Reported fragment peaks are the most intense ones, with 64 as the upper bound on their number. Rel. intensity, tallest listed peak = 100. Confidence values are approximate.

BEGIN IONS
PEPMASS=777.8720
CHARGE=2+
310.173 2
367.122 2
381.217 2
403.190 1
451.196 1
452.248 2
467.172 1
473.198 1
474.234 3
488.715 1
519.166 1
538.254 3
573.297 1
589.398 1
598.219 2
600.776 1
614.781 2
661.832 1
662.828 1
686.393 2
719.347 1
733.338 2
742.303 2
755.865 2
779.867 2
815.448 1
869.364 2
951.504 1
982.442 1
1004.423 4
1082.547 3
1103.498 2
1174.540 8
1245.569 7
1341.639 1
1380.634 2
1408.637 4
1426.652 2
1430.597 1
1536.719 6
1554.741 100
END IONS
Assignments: none made
Sequences that fit: no peptide assigned
Precursor neutral mass: 1553.729 Da

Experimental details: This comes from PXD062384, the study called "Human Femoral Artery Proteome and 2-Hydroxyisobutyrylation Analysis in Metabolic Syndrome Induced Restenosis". Sampled organism(s): Homo sapiens. Digest: trypsin. Spectrometer: timsTOF Pro. Where isotope peaks gave a fragment's charge, it was converted to its singly charged m/z.